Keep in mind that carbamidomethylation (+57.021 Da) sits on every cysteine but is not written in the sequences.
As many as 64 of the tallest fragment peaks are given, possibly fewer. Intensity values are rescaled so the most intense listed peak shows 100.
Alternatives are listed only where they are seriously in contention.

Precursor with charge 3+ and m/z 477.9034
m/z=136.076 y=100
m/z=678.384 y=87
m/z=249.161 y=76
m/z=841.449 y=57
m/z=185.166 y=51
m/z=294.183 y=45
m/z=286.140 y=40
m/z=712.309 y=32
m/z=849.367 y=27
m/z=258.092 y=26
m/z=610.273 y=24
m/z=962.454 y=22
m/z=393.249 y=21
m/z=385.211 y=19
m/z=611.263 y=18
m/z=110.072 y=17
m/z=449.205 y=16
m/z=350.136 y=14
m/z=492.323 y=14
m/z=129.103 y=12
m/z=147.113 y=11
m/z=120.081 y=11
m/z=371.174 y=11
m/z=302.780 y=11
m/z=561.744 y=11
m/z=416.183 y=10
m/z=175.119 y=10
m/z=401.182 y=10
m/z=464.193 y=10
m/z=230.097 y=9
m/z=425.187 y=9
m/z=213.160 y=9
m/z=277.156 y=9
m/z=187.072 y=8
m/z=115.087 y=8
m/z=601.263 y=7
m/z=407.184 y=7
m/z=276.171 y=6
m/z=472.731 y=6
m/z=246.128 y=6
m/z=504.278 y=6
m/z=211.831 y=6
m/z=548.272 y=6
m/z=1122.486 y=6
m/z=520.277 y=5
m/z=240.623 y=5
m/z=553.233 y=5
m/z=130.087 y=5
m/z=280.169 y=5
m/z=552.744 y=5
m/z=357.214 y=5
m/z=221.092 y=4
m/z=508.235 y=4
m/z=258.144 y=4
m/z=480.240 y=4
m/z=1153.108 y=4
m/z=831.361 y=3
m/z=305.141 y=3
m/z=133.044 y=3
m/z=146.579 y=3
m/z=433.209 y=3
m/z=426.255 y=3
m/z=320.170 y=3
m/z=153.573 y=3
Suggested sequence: VLPCLHTFCER
Confidence: 99%
Chemical formula: C62H98N18O17S2
Mass error: +5.9 ppm
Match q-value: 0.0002
Observed mass: 1430.688 Da
Labelled peaks:
m/z=136.076 y=100 assignment=?
m/z=678.384 y=87 assignment=?
m/z=249.161 y=76 assignment=?
m/z=841.449 y=57 assignment=?
m/z=185.166 y=51 assignment=a2
m/z=294.183 y=45 assignment=?
m/z=286.140 y=40 assignment=?
m/z=712.309 y=32 assignment=y5
m/z=849.367 y=27 assignment=y6
m/z=258.092 y=26 assignment=?
m/z=610.273 y=24 assignment=y9++
m/z=962.454 y=22 assignment=y7
m/z=393.249 y=21 assignment=?
m/z=385.211 y=19 assignment=?
m/z=611.263 y=18 assignment=y4
m/z=110.072 y=17 assignment=imm H
m/z=449.205 y=16 assignment=?
m/z=350.136 y=14 assignment=?
m/z=492.323 y=14 assignment=?
m/z=129.103 y=12 assignment=?
m/z=147.113 y=11 assignment=?
m/z=120.081 y=11 assignment=imm F
m/z=371.174 y=11 assignment=int LPC
m/z=302.780 y=11 assignment=?
m/z=561.744 y=11 assignment=y8++
m/z=416.183 y=10 assignment=y6-H2O++
m/z=175.119 y=10 assignment=y1
m/z=401.182 y=10 assignment=?
m/z=464.193 y=10 assignment=y3
m/z=230.097 y=9 assignment=?
m/z=425.187 y=9 assignment=y6++
m/z=213.160 y=9 assignment=b2
m/z=277.156 y=9 assignment=?
m/z=187.072 y=8 assignment=?
m/z=115.087 y=8 assignment=?
m/z=601.263 y=7 assignment=y9-H2O++
m/z=407.184 y=7 assignment=y9+++
m/z=276.171 y=6 assignment=?
m/z=472.731 y=6 assignment=?
m/z=246.128 y=6 assignment=?
m/z=504.278 y=6 assignment=?
m/z=211.831 y=6 assignment=?
m/z=548.272 y=6 assignment=?
m/z=1122.486 y=6 assignment=y8
m/z=520.277 y=5 assignment=?
m/z=240.623 y=5 assignment=?
m/z=553.233 y=5 assignment=y8-NH3++
m/z=130.087 y=5 assignment=?
m/z=280.169 y=5 assignment=?
m/z=552.744 y=5 assignment=y8-H2O++
m/z=357.214 y=5 assignment=?
m/z=221.092 y=4 assignment=?
m/z=508.235 y=4 assignment=int PCLH
m/z=258.144 y=4 assignment=?
m/z=480.240 y=4 assignment=?
m/z=1153.108 y=4 assignment=?
m/z=831.361 y=3 assignment=y6-H2O
m/z=305.141 y=3 assignment=?
m/z=133.044 y=3 assignment=imm C(cam)
m/z=146.579 y=3 assignment=?
m/z=433.209 y=3 assignment=?
m/z=426.255 y=3 assignment=?
m/z=320.170 y=3 assignment=?
m/z=153.573 y=3 assignment=?

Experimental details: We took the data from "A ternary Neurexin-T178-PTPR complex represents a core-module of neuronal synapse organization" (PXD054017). The study covers Mus musculus and Rattus norvegicus. The digestion used trypsin. The technique used to fragment the peptides was HCD.